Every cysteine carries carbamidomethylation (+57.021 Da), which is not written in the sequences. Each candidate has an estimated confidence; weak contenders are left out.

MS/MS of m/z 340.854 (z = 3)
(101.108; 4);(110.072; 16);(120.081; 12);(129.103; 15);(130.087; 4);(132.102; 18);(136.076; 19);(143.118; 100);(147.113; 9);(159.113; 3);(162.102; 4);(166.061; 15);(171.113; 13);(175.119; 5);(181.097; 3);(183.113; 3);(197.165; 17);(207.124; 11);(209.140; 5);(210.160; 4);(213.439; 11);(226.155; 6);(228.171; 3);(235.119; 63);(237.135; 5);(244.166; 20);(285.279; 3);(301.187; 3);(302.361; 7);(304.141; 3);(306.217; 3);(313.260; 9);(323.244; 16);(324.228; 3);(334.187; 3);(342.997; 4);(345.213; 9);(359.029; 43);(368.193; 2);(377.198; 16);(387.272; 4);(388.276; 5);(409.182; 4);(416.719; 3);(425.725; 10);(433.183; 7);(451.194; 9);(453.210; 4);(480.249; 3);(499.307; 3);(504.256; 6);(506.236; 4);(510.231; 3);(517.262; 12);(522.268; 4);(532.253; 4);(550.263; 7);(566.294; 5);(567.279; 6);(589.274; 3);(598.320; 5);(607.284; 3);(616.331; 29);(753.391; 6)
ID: GIPHVGDTPK [0.99]
Mods: none; Elemental formula: C45H73N13O14; Monoisotopic mass: 1019.5400 Da; Share of listed intensity explained: 45%; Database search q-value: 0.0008; Measured neutral mass: 1019.540 Da; Peptide ends: one end was not made by the enzyme; Residues whose order the peaks leave open: G1-I2, G6-D7
Annotated peaks:
mz,ion
147.113,y1 +K
244.166,y2 +P
345.213,y3 +T
517.262,y5 +GD
616.331,y6 +V
753.391,y7 +H
377.198,y7^2
425.725,y8^2 +P
171.113,b2 +GI
129.103,y1-18
130.087,y1-17
226.155,y2-18
598.320,y6-18
368.193,y7-18^2
416.719,y8-18^2
143.118,a2
334.187,internal PHV
409.182,internal HVGD
506.236,internal PHVGD
607.284,internal PHVGDT
101.108,Imm-K
110.072,Imm-H

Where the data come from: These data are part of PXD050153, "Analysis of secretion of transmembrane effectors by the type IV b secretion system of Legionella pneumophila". The sample was taken from Legionella pneumophila. Protease: trypsin. The fragmentation method was HCD, and the measurements were made on Q Exactive.